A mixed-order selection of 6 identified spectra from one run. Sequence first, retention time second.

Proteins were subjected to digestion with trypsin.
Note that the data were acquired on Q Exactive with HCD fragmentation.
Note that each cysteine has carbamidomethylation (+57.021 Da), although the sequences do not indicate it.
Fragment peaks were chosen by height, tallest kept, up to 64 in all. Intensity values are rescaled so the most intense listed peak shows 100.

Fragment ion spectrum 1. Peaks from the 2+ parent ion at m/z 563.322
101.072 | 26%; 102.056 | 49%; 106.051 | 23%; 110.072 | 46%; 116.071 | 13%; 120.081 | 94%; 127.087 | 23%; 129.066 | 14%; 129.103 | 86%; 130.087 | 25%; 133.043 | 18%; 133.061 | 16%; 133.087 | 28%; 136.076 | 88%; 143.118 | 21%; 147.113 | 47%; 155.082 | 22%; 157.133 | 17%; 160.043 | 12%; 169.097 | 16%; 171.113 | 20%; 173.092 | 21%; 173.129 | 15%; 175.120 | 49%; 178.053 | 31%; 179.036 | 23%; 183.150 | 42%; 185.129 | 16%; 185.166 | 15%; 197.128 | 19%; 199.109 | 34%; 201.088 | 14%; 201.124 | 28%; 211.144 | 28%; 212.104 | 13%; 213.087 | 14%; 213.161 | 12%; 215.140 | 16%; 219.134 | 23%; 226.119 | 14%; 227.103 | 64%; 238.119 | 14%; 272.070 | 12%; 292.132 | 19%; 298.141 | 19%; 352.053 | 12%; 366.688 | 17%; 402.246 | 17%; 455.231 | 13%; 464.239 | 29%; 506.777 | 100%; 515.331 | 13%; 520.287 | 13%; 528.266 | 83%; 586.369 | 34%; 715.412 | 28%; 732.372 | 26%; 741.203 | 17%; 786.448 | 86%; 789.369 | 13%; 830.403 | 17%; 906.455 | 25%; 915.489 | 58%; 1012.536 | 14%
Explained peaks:
175.120  y1+ +R
402.246  y3+ +IN
515.331  y4+ +I
586.369  y5+ +A
715.412  y6+ +E
786.448  y7+ +A
915.489  y8+ +E
1012.536  y9+ +P
506.777  y9++
211.144  b2+ +LP
183.150  a2+
298.141  internal PEA
102.056  imm E
Best candidate: LPEAEAIINR (confidence 99%)
RT (min): 47.0

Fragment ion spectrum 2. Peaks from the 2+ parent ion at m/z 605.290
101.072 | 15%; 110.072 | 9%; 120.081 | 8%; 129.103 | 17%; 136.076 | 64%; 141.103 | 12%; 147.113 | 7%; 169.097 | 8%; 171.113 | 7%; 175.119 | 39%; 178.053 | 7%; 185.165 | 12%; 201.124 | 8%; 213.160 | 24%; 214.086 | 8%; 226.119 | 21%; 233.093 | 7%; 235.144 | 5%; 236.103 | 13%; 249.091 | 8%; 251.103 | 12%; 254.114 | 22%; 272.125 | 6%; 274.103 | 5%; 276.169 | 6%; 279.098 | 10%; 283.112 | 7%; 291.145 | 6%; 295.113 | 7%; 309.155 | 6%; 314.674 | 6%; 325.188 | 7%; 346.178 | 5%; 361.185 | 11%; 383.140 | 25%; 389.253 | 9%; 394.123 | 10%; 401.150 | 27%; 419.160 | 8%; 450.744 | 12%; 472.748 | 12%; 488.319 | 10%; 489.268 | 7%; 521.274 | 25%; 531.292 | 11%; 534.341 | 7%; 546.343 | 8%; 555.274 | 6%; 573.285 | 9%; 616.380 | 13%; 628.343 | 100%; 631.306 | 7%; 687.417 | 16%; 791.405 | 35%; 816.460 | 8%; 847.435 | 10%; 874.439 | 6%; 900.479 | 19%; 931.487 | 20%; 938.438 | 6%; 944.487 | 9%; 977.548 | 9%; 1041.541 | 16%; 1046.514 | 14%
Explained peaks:
175.119  y1+ +R
276.169  y2+ +T
389.253  y3+ +I
488.319  y4+ +V
616.380  y5+ +Q
687.417  y6+ +A
816.460  y7+ +E
931.487  y8+ +D
1046.514  y9+ +D
279.098  b2+ +YD
394.123  b3+ +D
251.103  a2+
101.072  imm Q
136.076  imm Y
Best candidate: YDDEAQVITR (confidence 90%)
RT (min): 37.3

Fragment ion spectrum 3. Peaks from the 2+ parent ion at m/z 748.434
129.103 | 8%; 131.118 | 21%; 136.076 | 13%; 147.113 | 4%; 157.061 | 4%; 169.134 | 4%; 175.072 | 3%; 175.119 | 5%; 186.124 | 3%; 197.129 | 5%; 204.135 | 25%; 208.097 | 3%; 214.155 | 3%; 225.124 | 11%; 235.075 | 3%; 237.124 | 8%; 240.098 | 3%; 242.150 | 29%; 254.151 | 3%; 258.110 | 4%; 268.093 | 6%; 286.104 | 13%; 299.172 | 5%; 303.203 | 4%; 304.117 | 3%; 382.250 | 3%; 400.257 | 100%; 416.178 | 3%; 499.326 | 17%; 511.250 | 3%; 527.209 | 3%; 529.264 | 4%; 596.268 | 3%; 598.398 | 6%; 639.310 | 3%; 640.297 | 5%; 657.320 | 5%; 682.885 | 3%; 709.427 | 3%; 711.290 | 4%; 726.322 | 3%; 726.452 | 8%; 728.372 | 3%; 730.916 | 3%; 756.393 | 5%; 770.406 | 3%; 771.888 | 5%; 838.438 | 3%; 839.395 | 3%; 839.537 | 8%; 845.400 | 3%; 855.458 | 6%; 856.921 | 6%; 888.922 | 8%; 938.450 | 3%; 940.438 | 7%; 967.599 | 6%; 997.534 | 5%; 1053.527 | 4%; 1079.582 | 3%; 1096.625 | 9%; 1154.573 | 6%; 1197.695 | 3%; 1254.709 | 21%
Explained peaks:
147.113  y1+ +K
204.135  y2+ +G
303.203  y3+ +V
400.257  y4+ +P
499.326  y5+ +V
598.398  y6+ +V
726.452  y7+ +Q
839.537  y8+ +L
967.599  y9+ +Q
1197.695  y11+ +TE
1254.709  y12+ +G
242.150  b2+ +LQ
299.172  b3+ +G
529.264  b5+ +TE
657.320  b6+ +Q
770.406  b7+ +L
997.534  b9+ +QV
129.103  y1-H2O+
186.124  y2-H2O+
709.427  y7-NH3+
682.885  y13-H2O++
225.124  b2-NH3+
511.250  b5-H2O+
639.310  b6-H2O+
640.297  b6-NH3+
1079.582  b10-NH3+
214.155  a2+
169.134  internal VP-CO
197.129  internal VP
240.098  internal EQ-H2O
254.151  internal PVG
258.110  internal EQ
416.178  internal QGTE
Best candidate: LQGTEQLQVVPVGK (confidence 99%)
RT (min): 47.8

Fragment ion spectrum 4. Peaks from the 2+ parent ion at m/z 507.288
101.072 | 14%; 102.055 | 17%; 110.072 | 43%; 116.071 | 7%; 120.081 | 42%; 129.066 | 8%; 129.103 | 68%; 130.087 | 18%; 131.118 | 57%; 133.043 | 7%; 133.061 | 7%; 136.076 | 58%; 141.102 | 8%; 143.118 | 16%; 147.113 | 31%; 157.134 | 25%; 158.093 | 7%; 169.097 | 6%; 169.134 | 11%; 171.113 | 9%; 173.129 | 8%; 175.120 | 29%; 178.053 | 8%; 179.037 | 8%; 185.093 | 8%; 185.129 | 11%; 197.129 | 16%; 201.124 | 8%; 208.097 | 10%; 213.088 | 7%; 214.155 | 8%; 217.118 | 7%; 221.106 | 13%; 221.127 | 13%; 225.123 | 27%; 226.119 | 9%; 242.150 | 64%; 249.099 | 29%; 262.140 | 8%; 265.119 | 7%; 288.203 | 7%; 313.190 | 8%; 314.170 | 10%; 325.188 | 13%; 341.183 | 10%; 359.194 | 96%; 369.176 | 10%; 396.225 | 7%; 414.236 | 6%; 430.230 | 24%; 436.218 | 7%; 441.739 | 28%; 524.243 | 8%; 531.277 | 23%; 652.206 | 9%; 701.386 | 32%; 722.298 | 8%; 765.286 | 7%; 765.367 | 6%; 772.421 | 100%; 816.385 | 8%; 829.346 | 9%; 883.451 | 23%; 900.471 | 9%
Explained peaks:
147.113  y1+ +K
262.140  y2+ +D
359.194  y3+ +P
430.230  y4+ +A
531.277  y5+ +T
701.386  y7+ +GL
772.421  y8+ +A
242.150  b2+ +IQ
313.190  b3+ +A
129.103  y1-H2O+
130.087  y1-NH3+
341.183  y3-H2O+
314.170  y6-NH3++
883.451  y9-NH3+
441.739  y9-H2O++
225.123  b2-NH3+
214.155  a2+
129.066  internal AG
141.102  internal AP-CO
143.118  internal GL-CO
169.097  internal AP
171.113  internal GL
185.093  internal PD-CO
213.088  internal PD
101.072  imm Q
Best candidate: IQAGLTAPDK (confidence 99%)
RT (min): 31.7

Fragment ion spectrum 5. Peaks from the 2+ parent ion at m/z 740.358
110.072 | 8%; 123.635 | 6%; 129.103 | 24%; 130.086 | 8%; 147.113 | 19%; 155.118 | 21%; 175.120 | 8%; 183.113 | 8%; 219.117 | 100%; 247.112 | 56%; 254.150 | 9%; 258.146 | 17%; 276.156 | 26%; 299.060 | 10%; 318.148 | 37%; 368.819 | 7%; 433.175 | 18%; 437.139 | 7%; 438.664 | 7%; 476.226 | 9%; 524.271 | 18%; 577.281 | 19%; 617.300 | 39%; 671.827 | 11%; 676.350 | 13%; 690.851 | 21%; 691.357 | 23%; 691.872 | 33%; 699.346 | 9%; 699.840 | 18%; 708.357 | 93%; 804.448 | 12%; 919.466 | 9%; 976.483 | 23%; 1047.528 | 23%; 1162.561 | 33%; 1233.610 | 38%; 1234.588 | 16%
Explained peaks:
147.113  y1+ +K
276.156  y2+ +E
476.226  y4+ +AE
577.281  y5+ +T
676.350  y6+ +V
804.448  y7+ +K
919.466  y8+ +D
976.483  y9+ +G
1047.528  y10+ +A
524.271  y10++
1162.561  y11+ +D
1233.610  y12+ +A
617.300  y12++
247.112  b2+ +M(ox)V
318.148  b3+ +A
433.175  b4+ +D
129.103  y1-H2O+
130.086  y1-NH3+
258.146  y2-H2O+
183.113  b2-CH4SO+
254.150  b3-CH4SO+
219.117  a2+
708.357  precursor-CH4SO++
Best candidate: M(ox)VADAGDKVTAEEK (confidence 99%)
RT (min): 24.7

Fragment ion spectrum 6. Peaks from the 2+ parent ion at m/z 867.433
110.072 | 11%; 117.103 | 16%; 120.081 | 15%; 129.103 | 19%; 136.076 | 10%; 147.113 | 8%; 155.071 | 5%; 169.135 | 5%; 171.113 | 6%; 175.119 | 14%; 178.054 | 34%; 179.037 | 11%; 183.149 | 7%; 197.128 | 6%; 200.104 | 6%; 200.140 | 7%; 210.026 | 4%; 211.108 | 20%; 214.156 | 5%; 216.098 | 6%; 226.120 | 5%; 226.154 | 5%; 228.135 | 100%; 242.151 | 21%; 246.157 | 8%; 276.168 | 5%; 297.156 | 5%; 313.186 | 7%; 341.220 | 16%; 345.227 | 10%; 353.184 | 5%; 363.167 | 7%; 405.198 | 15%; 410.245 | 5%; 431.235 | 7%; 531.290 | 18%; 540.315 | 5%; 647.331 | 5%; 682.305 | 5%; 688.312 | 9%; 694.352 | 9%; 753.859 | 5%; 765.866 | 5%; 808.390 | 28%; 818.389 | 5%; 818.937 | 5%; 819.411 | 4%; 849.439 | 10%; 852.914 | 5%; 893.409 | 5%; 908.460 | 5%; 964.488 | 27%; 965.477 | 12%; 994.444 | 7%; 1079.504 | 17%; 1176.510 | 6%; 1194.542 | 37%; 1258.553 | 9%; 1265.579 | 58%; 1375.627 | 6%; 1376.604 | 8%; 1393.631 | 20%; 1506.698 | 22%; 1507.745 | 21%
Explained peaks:
175.119  y1+ +R
246.157  y2+ +A
345.227  y3+ +V
531.290  y5+ +GE
694.352  y6+ +Y
808.390  y7+ +N
964.488  y9+ +GV
1194.542  y11+ +DD
1265.579  y12+ +A
1393.631  y13+ +Q
753.859  y14++ +L
228.135  b2+ +VQ
341.220  b3+ +L
540.315  b5+ +QA
1375.627  y13-H2O+
1376.604  y13-NH3+
688.312  y13-H2O++
211.108  b2-NH3+
200.140  a2+
171.113  internal VA
200.104  internal QA
214.156  internal QL-CO
242.151  internal QL
313.186  internal LQA
136.076  imm Y
Best candidate: VQLQADDGVNYGEVAR (confidence 99%)
RT (min): 48.0